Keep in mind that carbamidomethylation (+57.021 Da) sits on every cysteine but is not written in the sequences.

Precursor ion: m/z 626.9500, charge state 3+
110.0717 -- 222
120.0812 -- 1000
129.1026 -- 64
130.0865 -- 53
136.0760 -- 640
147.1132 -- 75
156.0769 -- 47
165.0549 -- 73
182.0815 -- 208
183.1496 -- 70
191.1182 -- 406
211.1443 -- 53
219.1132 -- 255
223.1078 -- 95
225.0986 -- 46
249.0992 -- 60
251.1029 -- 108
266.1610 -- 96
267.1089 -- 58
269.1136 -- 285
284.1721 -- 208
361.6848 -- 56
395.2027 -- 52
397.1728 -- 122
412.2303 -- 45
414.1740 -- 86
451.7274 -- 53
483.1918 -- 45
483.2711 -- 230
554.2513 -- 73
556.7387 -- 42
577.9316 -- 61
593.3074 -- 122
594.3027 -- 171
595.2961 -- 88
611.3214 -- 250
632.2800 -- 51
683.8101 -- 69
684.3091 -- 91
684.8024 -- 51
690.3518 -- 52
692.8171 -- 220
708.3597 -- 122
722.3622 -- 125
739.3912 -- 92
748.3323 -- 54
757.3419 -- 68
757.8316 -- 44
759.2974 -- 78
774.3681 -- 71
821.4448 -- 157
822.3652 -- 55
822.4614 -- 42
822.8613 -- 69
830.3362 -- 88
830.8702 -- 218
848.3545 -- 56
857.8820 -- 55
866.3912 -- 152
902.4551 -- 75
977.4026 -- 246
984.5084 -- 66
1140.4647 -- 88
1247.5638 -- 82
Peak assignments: 147.11 = y1 +K, 284.17 = y2 +H, 412.23 = y3 +Q, 483.27 = y4 +A, 611.32 = y5 +Q, 739.39 = y6 +Q, 902.46 = y7 +Y, 451.73 = y7++, 1247.56 = y10 +SEE, 692.82 = y11++ +H, 757.34 = y12++ +E, 830.87 = y13++ +F, 554.25 = y13+++, 866.39 = y14++ +A, 577.93 = y14+++, 219.11 = b2 +FA, 632.28 = b5 +FEH, 848.35 = b7 +SE, 977.40 = b8 +E, 1140.46 = b9 +Y, 129.10 = y1-H2O, 130.09 = y1-NH3, 266.16 = y2-H2O, 395.20 = y3-NH3, 594.30 = y5-NH3, 722.36 = y6-NH3, 361.68 = y6-NH3++, 683.81 = y11-H2O++, 684.31 = y11-NH3++, 748.33 = y12-H2O++, 822.37 = y13-NH3++, 830.34 = b7-H2O, 191.12 = a2, 225.10 = HS internal, 249.10 = EH-H2O internal, 267.11 = EH internal, 110.07 = imm(H), 120.08 = imm(F), 136.08 = imm(Y), 822.86 = y13-NH3++ isotope
Peptide matches:
#1 FAFEHSEEYQQAQHK	0.90
Mods: none | Formula: C84H115N23O27 | Monoisotopic mass: 1877.8333 Da | Precursor mass error: -2.7 ppm | Share of listed intensity explained: 74% | Cleavages seen: 13 of 14 | Source protein: Ribosome quality control complex subunit TCF25 (TCF25, Q9BQ70) | Location: 248-262 | Taxon: Homo sapiens | Precursor neutral mass: 1877.828 Da | Residues whose order the peaks leave open: S6-E7

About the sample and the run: Species of origin: Homo sapiens. Fragmented by HCD.